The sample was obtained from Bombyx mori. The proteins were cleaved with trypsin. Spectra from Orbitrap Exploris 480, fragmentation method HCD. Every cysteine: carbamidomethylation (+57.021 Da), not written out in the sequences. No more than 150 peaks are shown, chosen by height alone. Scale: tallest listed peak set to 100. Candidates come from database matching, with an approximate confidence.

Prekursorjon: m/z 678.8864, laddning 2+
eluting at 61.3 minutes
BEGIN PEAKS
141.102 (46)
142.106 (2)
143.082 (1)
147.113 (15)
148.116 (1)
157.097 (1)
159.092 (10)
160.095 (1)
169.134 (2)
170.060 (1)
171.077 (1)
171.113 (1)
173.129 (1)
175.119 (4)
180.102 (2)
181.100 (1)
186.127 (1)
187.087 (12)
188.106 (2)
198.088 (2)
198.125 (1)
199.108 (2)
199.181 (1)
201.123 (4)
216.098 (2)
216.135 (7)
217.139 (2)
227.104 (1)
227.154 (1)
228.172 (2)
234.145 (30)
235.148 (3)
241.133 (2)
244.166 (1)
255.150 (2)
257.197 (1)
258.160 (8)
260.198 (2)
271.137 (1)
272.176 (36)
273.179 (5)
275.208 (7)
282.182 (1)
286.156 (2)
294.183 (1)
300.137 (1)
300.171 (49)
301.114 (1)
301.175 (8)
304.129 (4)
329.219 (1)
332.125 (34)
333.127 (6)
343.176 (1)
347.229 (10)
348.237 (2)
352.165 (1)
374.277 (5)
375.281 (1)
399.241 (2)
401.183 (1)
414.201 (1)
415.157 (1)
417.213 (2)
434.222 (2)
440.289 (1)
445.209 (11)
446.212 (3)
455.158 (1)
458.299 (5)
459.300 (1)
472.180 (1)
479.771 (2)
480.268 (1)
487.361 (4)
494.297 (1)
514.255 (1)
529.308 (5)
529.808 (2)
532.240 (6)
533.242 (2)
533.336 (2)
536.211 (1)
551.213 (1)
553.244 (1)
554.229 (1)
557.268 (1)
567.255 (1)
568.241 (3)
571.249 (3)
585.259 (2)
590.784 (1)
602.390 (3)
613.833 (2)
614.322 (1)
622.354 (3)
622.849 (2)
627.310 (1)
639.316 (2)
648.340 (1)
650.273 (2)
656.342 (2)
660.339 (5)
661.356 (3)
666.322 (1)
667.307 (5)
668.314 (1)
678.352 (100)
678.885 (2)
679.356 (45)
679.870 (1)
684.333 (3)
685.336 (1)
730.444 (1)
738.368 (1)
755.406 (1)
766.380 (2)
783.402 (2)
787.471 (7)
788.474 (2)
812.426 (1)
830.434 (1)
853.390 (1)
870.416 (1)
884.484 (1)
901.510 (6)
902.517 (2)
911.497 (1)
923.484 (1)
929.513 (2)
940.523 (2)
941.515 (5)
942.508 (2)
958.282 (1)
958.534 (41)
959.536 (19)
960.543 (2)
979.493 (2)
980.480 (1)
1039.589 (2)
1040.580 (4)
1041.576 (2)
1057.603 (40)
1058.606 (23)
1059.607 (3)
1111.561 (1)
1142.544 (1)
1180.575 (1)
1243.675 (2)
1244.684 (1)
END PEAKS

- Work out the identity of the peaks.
  147.113,y1
275.208,y2
374.277,y3
487.361,y4
602.390,y5
730.444,y6
787.471,y7
901.510,y8
958.534,y9
479.771,y9²⁺
1057.603,y10
529.308,y10²⁺
1243.675,y11
300.171,b2
399.241,b3
870.416,b8
257.197,y2-H2O
884.484,y8-NH3
940.523,y9-H2O
941.515,y9-NH3
1039.589,y10-H2O
1040.580,y10-NH3
613.833,y11-NH3²⁺
853.390,b8-NH3
272.176,a2
678.885,precursor²⁺
157.097,int. VG
228.172,int. VK
258.160,int. WV-CO
286.156,int. WV
301.114,int. GQD
343.176,int. WVG
414.201,int. GQDI
415.157,int. NGQD
159.092,Imm-W
148.116,y1 13C
160.095,Imm-W 13C
273.179,a2 13C
301.175,b2 13C
375.281,y3 13C
529.808,y10²⁺ 13C
788.474,y7 13C
902.517,y8 13C
959.536,y9 13C
960.543,y9 13C2
1041.576,y10-NH3 13C
1058.606,y10 13C
1059.607,y10 13C2
1244.684,y11 13C

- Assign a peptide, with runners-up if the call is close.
  LWVGNGQDIVKK
Posterior probability: 99%
Probable second peptide in the scan: NTYGFNNIEASK, 2+, precursor 679.33. Ions: b2 216.098, y2 234.145, y4 434.222, y6 661.356, y9 979.493, y10 1142.544